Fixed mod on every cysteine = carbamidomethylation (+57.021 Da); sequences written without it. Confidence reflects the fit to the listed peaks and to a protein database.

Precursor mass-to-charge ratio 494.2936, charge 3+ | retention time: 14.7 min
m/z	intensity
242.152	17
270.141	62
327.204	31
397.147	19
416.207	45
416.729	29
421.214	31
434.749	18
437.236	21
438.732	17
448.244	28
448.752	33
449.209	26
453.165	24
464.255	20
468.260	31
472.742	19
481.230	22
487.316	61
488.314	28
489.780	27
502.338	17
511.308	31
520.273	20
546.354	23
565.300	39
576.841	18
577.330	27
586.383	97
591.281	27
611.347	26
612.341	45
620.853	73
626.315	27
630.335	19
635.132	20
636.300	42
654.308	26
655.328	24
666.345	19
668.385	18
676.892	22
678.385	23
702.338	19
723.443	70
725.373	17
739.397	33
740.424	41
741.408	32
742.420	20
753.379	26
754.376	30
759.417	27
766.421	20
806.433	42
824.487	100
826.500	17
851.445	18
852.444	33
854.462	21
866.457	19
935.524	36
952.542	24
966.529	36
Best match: KLSSLQTHVVQLK
Match confidence: near certain
Not ruled out: n/a
Calculated monoisotopic mass: 1479.8773 Da
Measured neutral mass: 1479.859 Da
Order taken from the database: L2-S3, S4-L5, V10-Q11, L12-K13
Interpreted peaks: internal SSLQ 416.21, b8 2+ 448.24, internal HVVQ 464.26, y8-NH3 2+ 468.26, y4 487.32, b5-H2O 511.31, y10 2+ 576.84, y5 586.38, b11 2+ 611.35, y12-NH3 2+ 668.39, y12 2+ 676.89, y6 723.44, b7-H2O 740.42, b7-NH3 741.41, y7 824.49, y8-NH3 935.52, y8 952.54

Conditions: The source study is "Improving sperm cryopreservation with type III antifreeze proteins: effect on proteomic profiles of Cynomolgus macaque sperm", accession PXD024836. Sample details: organism: Macaca fascicularis; material: sperm. The digesting enzyme was trypsin. Instrument for these spectra: timsTOF Pro.